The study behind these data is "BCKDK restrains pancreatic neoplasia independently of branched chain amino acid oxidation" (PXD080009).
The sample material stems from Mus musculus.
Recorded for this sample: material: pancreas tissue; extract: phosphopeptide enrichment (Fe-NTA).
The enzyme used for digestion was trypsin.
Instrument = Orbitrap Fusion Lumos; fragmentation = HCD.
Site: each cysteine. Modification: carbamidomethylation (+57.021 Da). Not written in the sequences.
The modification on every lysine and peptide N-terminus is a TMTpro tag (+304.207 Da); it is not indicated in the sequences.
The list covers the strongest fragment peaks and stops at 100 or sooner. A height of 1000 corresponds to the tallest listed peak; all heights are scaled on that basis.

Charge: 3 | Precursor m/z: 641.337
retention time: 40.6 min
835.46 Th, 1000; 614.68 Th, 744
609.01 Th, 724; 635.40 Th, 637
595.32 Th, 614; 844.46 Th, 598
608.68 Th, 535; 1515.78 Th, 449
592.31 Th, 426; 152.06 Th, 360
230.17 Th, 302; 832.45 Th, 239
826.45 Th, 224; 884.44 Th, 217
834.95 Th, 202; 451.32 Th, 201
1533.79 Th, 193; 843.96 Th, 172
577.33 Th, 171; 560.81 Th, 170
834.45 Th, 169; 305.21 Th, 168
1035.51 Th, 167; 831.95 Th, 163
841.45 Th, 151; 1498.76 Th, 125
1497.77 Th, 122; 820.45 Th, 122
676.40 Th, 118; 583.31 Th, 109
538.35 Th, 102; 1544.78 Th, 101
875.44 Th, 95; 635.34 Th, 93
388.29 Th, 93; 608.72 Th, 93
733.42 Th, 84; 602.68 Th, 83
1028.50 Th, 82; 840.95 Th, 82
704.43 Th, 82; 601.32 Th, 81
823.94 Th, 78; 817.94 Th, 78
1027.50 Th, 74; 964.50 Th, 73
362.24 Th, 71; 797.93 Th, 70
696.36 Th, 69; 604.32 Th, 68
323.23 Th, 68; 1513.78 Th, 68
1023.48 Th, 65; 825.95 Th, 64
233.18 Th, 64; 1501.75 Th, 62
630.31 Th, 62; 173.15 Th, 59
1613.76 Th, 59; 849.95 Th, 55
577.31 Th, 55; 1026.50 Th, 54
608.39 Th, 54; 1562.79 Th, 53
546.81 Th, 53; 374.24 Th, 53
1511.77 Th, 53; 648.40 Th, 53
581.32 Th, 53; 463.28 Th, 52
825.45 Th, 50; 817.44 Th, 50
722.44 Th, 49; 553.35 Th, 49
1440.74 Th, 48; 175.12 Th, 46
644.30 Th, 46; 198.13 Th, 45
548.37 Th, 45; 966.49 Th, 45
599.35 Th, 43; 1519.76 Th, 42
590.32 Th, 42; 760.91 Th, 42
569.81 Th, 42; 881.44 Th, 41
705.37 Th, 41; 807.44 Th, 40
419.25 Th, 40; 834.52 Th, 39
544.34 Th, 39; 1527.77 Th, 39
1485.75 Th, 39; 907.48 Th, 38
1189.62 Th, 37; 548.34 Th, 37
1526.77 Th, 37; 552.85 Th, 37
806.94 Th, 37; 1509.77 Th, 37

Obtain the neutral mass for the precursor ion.
The m/z less the proton mass (1.00728), all multiplied by 3, is 1920.989 Da.

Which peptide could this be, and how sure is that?
GTNVGSSGRS(+79.97)PSK - confident

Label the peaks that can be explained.
451.32 (y1), 538.35 (y2), 635.40 (y3), 362.24 (b1), 463.28 (b2), 577.33 (b3), 676.40 (b4), 733.42 (b5), 820.45 (b6), 907.48 (b7), 964.50 (b8), 560.81 (b9++), 644.30 (b10++), 704.43 (y4-H3PO4), 1189.62 (b10-H3PO4), 595.32 (b10-H3PO4++), 648.40 (a4), 608.68 (parent-H3PO4+++), 635.34 (parent-H2O+++), 305.21 (cleaved tag), 609.01 (parent-H3PO4+++ M+1)

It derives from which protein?
Protein transport protein Sec61 subunit beta (Sec61b, Q9CQS8), residues 8 to 20.

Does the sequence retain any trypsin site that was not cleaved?
1, C-terminal to R9.

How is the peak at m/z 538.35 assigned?
m/z 538.35 is assigned as y2, that is, the last 2 residues (SK), charge 1+.